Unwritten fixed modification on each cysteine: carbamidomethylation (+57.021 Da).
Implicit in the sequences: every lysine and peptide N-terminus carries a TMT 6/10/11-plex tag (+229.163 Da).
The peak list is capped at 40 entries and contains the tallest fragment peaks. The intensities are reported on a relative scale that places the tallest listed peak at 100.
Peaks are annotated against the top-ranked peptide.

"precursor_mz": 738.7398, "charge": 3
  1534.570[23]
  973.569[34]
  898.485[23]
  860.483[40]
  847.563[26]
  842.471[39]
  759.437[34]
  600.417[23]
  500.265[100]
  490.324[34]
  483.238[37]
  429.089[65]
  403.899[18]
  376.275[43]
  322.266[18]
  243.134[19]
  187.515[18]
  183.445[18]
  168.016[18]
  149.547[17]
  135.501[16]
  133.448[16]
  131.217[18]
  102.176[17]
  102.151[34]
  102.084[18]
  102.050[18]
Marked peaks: {"500.265": "y4+", "898.485": "y8+", "490.324": "b2+", "759.437": "b5+", "860.483": "b6+", "973.569": "b7+", "483.238": "y4-NH3+", "842.471": "b6-H2O+", "243.134": "int(LE)"}
Candidates, best first:
* IFPGDTILETGEVIPPMR - 90%
PTMs: only the fixed ones
Elemental formula: C98[13C]4H165N22[15N]O29S
Monoisotopic mass: 2213.1969 Da
Backbone bonds with an ion: 6 of 17
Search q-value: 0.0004
Taxon: Rattus norvegicus
Precursor neutral mass: 2213.198 Da

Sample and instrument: The analysed material came from Rattus norvegicus. The digesting enzyme was trypsin. Measured on LTQ Orbitrap Elite.